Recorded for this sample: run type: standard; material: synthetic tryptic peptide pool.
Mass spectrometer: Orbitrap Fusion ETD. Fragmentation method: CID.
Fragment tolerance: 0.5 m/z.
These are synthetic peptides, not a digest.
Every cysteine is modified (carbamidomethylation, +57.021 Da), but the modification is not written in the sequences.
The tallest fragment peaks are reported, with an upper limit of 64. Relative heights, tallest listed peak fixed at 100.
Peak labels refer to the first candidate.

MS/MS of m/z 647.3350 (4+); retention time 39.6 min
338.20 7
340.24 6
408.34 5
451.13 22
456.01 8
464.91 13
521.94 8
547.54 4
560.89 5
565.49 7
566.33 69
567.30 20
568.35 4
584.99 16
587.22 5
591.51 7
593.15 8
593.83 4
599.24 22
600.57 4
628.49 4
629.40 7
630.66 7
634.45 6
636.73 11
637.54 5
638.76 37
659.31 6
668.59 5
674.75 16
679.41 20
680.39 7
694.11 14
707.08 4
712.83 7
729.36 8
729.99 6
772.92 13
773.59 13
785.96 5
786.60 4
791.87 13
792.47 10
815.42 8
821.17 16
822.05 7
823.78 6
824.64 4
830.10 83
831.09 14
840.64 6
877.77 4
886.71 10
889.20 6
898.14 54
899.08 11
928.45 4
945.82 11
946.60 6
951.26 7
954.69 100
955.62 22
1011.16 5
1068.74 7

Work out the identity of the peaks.
y2 = 338.20; y3 = 451.13; y4 = 566.33; y5 = 679.41; y6 = 792.47; y11 2+ = 694.11; y12 2+ = 729.36; y13 2+ = 772.92; y14 2+ = 830.10; y15 2+ = 886.71; y20 3+ = 791.87; b7 = 815.42; b8 = 928.45; b8 2+ = 464.91; b9 2+ = 521.94; b15 2+ = 840.64; b16 2+ = 898.14; b16 3+ = 599.24; b17 2+ = 954.69; b18 2+ = 1011.16; b18 3+ = 674.75; b19 2+ = 1068.74; y14-H2O 2+ = 821.17; y4 M+1 = 567.30; y5 M+1 = 680.39

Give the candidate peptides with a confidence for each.
VNKDTQELNSALHQTDLIDIYR
Estimated confidence: 0.99

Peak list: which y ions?
y2, y3, y4, y5, y6, y11, y12, y13, y14, y15 and y20.

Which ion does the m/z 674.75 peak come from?
The ion b18 3+ accounts for m/z 674.75: the first 18 residues (VNKDTQELNSALHQTDLI), charge 3+.